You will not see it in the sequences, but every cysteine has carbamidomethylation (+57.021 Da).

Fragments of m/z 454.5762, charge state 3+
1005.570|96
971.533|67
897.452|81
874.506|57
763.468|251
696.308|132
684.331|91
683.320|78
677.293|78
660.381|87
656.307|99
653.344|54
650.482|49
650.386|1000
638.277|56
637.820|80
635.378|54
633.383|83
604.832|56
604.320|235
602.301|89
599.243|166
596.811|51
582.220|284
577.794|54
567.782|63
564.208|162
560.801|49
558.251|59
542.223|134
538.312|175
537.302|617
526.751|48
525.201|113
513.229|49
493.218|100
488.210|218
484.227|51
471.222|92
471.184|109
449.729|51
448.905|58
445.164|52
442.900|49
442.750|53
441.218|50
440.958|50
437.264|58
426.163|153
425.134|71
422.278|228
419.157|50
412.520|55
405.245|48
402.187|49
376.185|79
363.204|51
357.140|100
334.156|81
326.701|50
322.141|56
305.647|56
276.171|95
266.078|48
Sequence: GPSDNQLIDFKK (50%); or GPSDNQILDFKK (50%)
These differ only by I and L, which have the same mass.
Fragment assignments for the leading candidate: int FK (276.171) | b4 (357.140) | int IDF (376.185) | y3-NH3 (405.245) | y3 (422.278) | y7-H2O++ (437.264) | int SDNQ (445.164) | b5 (471.184) | int DNQL (471.222) | y4 (537.302) | int PSDNQ (542.223) | y9++ (560.801) | b6-NH3 (582.220) | b6 (599.243) | y10++ (604.320) | y5 (650.386) | y6 (763.468) | y7-NH3 (874.506) | y8 (1005.570)

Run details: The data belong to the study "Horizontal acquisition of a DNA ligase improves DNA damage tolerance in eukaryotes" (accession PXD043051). Species of origin: Adineta vaga. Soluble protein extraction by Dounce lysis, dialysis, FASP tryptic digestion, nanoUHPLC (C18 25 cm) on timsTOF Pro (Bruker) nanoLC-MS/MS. Conditions of this sample: material: whole animal soluble protein extract. The proteins had been digested by trypsin. The peptides were measured on timsTOF Pro.